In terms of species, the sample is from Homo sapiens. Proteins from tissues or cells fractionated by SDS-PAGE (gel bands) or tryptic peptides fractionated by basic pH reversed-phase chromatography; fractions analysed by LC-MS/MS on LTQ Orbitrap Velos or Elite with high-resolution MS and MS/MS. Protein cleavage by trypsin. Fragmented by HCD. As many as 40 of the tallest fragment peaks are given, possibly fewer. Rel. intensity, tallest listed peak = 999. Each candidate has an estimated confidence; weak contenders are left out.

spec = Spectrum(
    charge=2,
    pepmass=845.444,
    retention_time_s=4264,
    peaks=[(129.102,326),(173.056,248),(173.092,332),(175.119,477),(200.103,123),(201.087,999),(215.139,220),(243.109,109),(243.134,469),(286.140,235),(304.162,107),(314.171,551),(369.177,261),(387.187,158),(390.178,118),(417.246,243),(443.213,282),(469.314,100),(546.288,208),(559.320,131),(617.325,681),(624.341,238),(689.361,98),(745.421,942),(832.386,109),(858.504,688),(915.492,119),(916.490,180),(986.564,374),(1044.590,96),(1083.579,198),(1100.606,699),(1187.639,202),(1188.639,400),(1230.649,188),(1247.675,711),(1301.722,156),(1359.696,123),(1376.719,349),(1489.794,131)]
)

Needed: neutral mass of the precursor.
(m/z − 1.00728) × 2 = 1688.873 Da.

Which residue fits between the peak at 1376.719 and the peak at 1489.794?
The observed gap, 113.075, agrees with the residue mass of leucine or isoleucine (L/I), 113.084.

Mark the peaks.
{"b2": 201.09, "y6": 745.42, "y10": 1247.68, "y9": 1100.61, "y7": 858.50, "y5": 617.33, "b3": 314.17, "y1": 175.12, "int. Q(+0.98)L": 243.13, "y8": 986.56, "y11": 1376.72, "a2": 173.09, "b4": 443.21, "y3": 417.25, "y10++": 624.34, "int. Q(+0.98)L-CO": 215.14, "y4": 546.29, "y9-NH3": 1083.58, "y10-NH3": 1230.65, "y12": 1489.79, "y11-NH3": 1359.70, "int. FNQ": 390.18, "int. NQ": 243.11, "b7": 832.39, "y2": 304.16}

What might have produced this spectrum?
AQ(+0.98)LEFNQIKAEIER
Certainty: 0.99